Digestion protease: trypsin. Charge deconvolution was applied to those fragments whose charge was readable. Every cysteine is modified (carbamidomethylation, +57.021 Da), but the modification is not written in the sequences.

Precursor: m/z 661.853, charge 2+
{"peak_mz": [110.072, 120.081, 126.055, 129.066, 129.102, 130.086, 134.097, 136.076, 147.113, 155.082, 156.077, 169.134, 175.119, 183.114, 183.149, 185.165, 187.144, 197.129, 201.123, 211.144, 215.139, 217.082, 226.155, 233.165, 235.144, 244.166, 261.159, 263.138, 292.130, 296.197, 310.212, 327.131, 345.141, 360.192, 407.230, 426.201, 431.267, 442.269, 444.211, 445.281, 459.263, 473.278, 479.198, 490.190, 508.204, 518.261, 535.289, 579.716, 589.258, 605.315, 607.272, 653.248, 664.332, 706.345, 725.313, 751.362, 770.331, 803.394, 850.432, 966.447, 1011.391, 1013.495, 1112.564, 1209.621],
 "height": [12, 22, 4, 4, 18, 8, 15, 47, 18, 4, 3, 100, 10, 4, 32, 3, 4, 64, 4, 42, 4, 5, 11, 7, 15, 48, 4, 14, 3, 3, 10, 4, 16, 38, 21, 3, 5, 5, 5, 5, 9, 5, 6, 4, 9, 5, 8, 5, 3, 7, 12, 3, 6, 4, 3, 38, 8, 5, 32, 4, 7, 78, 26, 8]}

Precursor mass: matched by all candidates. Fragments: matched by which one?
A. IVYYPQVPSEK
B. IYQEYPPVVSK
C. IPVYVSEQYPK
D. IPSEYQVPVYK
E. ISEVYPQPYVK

Select C (IPVYVSEQYPK). The matched b and y ions number 3 for A, 3 for B, 14 for C, 5 for D and 4 for E.

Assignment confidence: firm, 99%
Assignments: internal PV-CO 169.134; y8 1013.495; internal PV 197.129; y2 244.166; immonium Y 136.076; b2 211.144; internal PVY 360.192; y6 751.362; y7 850.432; a2 183.149; y9 1112.564; y3 407.230; y1-H2O 129.102; y1 147.113; internal SEQ 345.141; internal VY-CO 235.144; internal VY 263.138; y2-H2O 226.155; b3 310.212; internal SEQY 508.204; internal PVYV 459.263; y4 535.289; y10 1209.621; y1-NH3 130.086; y10++ 605.315; y5 664.332; internal SE 217.082; y4-NH3 518.261; internal VSEQ 444.211; b4 473.278; a4 445.281; internal SEQ-H2O 327.131; internal QY 292.130